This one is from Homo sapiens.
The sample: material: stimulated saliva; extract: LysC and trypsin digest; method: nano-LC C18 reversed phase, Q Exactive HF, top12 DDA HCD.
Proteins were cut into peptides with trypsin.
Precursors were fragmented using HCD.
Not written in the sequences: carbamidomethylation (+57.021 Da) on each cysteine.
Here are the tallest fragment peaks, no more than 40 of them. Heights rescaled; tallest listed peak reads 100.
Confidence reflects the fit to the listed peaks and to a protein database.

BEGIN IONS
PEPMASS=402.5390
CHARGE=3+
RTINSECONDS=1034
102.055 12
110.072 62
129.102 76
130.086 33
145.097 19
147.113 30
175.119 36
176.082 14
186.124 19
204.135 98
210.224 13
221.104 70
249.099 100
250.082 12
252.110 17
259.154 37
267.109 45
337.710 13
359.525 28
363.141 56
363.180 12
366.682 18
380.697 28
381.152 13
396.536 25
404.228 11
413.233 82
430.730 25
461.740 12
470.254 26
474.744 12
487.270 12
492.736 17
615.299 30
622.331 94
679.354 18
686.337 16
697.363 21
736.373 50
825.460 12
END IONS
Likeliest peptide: EHNPVRGPDGK
Conf.: fairly confident
PTMs: none; Theoretical neutral mass: 1204.5949 Da; Share of listed intensity explained: 66%; Bond coverage: 5 of 10; Species: Homo sapiens; Observed mass: 1204.595 Da; Order not fixed by the main ion series: P4-D9
Annotation: 147.113 y1, 204.135 y2, 825.460 y8, 413.233 y8++, 470.254 y9++, 359.525 y10+++, 267.109 b2, 381.152 b3, 129.102 y1-H2O, 130.086 y1-NH3, 186.124 y2-H2O, 404.228 y8-H2O++, 461.740 y9-NH3++, 249.099 b2-H2O, 363.141 b3-H2O, 492.736 b9-H2O++, 102.055 a1, 396.536 precursor-H2O+++, 252.110 internal HN, 622.331 internal PVRGPD, 110.072 imm H